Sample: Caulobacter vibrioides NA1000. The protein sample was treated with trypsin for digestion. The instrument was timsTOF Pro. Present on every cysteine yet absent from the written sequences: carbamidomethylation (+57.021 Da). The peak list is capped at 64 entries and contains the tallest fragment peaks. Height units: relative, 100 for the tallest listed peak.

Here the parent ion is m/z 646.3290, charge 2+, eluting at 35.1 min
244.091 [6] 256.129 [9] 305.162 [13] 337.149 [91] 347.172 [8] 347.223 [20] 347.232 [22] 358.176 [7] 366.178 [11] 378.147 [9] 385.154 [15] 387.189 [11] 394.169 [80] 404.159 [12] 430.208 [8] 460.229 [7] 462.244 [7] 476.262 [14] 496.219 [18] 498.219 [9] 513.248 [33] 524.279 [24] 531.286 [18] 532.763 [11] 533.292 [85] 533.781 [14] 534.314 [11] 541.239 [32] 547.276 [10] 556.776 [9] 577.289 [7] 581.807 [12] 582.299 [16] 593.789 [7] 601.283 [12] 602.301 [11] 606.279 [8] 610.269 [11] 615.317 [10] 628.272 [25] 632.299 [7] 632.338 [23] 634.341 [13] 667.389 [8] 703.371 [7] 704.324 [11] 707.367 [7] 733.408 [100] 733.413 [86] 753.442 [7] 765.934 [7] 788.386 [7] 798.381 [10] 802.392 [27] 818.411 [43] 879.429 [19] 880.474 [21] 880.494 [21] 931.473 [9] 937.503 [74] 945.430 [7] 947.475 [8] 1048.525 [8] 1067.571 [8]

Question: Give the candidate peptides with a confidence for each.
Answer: EPQGFSLGEISK (confident)

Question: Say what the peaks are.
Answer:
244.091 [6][unassigned] 256.129 [9][unassigned] 305.162 [13][unassigned] 337.149 [91][b3-18] 347.172 [8][unassigned] 347.223 [20][unassigned] 347.232 [22][y3] 358.176 [7][unassigned] 366.178 [11][unassigned] 378.147 [9][unassigned] 385.154 [15][unassigned] 387.189 [11][internal-SLGE] 394.169 [80][b4-18] 404.159 [12][unassigned] 430.208 [8][internal-PQGF] 460.229 [7][unassigned] 462.244 [7][unassigned] 476.262 [14][unassigned] 496.219 [18][unassigned] 498.219 [9][unassigned] 513.248 [33][unassigned] 524.279 [24][y10-18^2] 531.286 [18][unassigned] 532.763 [11][unassigned] 533.292 [85][y5] 533.781 [14][unassigned] 534.314 [11][unassigned] 541.239 [32][b5-18] 547.276 [10][unassigned] 556.776 [9][unassigned] 577.289 [7][unassigned] 581.807 [12][y11^2] 582.299 [16][unassigned] 593.789 [7][unassigned] 601.283 [12][unassigned] 602.301 [11][unassigned] 606.279 [8][unassigned] 610.269 [11][unassigned] 615.317 [10][unassigned] 628.272 [25][b6-18] 632.299 [7][unassigned] 632.338 [23][unassigned] 634.341 [13][unassigned] 667.389 [8][unassigned] 703.371 [7][unassigned] 704.324 [11][unassigned] 707.367 [7][unassigned] 733.408 [100][y7] 733.413 [86][unassigned] 753.442 [7][unassigned] 765.934 [7][unassigned] 788.386 [7][unassigned] 798.381 [10][b8-18] 802.392 [27][unassigned] 818.411 [43][unassigned] 879.429 [19][unassigned] 880.474 [21][y8] 880.494 [21][unassigned] 931.473 [9][unassigned] 937.503 [74][y9] 945.430 [7][b9] 947.475 [8][unassigned] 1048.525 [8][y10-17] 1067.571 [8][unassigned]

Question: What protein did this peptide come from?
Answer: Stalk-specific protein X (stpX, A0A0H3C927), residues 318 to 329.

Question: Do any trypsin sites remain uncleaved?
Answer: It has none.

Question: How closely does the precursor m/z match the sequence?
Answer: The error is -1.7 ppm, given a calculated m/z of 646.3301.

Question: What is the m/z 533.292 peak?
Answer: At m/z 533.292 the ion is y5, which denotes the last 5 residues (GEISK), charge 1+.